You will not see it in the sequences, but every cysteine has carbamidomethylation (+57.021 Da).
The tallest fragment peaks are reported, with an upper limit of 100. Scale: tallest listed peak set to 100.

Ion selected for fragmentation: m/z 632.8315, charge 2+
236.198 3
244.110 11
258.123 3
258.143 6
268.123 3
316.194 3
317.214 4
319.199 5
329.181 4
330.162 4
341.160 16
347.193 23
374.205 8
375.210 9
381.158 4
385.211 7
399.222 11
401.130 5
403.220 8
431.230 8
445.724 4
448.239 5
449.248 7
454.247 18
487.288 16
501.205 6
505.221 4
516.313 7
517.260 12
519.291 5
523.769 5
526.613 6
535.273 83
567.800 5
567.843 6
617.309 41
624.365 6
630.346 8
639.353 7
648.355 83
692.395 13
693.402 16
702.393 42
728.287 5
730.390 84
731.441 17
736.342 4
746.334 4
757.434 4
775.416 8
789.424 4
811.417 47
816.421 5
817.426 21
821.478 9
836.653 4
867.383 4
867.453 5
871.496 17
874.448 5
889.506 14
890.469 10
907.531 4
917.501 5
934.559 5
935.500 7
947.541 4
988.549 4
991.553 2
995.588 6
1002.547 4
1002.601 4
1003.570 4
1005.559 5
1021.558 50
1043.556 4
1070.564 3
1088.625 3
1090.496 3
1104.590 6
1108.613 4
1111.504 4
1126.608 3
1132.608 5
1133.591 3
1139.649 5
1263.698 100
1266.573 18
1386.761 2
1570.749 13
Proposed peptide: GWPLYLSTK(hib)N
Conf.: very likely
Theoretical neutral mass: 1263.6499 Da
Error: -1.2 ppm
Observed mass: 1263.648 Da
Peptide ends: one end was not made by the enzyme
Interpreted peaks: 730.390 -> b6, 535.273 -> y4, 648.355 -> y5, 1021.558 -> y8, 811.417 -> y6, 702.393 -> a6, 617.309 -> b5, 347.193 -> y2, 817.426 -> b7, 454.247 -> b4, 487.288 -> internal-PLYL, 341.160 -> b3, 517.260 -> y4-H2O, 244.110 -> b2, 403.220 -> internal-STK(hib), 630.346 -> y5-H2O, 374.205 -> internal-PLY, 385.211 -> internal-STK(hib)-H2O, 1132.608 -> b9, 448.239 -> y3, 330.162 -> y2-NH3, 329.181 -> y2-H2O

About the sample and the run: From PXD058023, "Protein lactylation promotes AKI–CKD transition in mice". The sample was prepared from Mus musculus. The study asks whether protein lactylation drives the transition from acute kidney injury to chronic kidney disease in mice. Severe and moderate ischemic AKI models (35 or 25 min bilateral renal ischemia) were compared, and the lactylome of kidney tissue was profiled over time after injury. Sample details: material: kidney. Enzyme used for proteolysis: trypsin. For these measurements the instrument was timsTOF Pro. The software merged each recognised isotope cluster into one peak at charge 1.